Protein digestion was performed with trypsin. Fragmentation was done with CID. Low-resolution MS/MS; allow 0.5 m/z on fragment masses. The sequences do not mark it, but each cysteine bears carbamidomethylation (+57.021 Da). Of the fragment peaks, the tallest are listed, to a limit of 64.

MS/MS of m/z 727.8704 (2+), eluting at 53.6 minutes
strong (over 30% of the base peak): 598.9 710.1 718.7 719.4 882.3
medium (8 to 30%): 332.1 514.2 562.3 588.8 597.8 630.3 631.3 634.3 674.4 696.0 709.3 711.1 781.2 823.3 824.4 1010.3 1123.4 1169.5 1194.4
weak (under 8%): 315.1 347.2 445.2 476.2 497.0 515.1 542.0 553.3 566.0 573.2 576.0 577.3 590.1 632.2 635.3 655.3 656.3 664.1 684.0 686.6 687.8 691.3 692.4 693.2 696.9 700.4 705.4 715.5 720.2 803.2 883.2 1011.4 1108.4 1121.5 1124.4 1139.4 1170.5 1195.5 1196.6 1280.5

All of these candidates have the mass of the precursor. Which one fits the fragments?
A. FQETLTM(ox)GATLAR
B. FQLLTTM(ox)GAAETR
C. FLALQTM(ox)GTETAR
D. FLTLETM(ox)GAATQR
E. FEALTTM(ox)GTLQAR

C
For the b and y ions, the match counts are 4 for A, 3 for B, 17 for C, 4 for D and 4 for E.

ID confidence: confident, 99%
Peaks accounted for:
mz,ion
315.1,b3-NH3
332.1,b3
347.2,y3
445.2,b4
476.2,y4
562.3,y10++
573.2,b5
577.3,y5
588.8,y11-H2O++
597.8,y11++
634.3,y6
635.3,y6 iso1
718.7,precursor-H2O++
781.2,y7
803.2,b7-H2O
882.3,y8
883.2,y8 iso1
1010.3,y9
1011.4,y9 iso1
1108.4,b10
1123.4,y10
1124.4,y10 iso1
1194.4,y11
1195.5,y11 iso1
1280.5,b12